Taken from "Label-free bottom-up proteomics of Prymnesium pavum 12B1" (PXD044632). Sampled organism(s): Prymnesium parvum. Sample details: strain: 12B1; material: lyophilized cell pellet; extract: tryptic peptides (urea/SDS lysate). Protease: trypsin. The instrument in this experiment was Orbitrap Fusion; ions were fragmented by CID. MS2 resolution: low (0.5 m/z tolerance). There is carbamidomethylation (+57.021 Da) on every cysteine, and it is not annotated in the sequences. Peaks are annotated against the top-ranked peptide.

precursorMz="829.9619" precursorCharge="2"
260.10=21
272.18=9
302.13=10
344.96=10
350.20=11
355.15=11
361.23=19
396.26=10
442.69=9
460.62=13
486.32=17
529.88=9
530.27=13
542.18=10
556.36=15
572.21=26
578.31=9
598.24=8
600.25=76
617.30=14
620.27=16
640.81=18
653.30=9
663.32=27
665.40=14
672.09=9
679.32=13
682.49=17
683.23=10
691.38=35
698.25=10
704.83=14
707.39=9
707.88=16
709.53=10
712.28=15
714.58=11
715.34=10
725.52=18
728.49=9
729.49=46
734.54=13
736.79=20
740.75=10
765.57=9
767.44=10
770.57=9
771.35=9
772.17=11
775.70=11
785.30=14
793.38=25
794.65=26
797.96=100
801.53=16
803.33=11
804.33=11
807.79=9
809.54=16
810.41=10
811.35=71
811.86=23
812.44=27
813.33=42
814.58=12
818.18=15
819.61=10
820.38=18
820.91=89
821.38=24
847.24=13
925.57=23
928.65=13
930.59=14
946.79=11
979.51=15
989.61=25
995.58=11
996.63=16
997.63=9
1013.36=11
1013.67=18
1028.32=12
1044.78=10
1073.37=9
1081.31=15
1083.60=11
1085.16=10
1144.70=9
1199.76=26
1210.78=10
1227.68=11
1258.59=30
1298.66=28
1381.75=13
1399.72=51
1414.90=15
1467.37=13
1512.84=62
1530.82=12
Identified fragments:
y2 260.10
b3 302.13
b4-H2O 355.15
y3 361.23
y7 663.32
y15^2 707.88
b7-NH3 712.28
b7 729.49
precursor-H2O^2 820.91
b9 925.57
y10 930.59
b10-NH3 979.51
b10 996.63
b10+i 997.63
b11 1083.60
b13 1227.68
b14 1298.66
b15-H2O 1381.75
b15 1399.72
y15 1414.90
b16 1512.84
Possible sequences:
* MLGATVRPVASGSATLK (very strong)
Chemical formula: C71H127N21O22S | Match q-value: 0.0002 | Source protein: Tryptophan synthase (AB1Y20_005804, A0AB34J0V0) | Taxon: Prymnesium parvum | Stretches of unproven order: M1-L2, A4-R7, P8-V9, G12-S13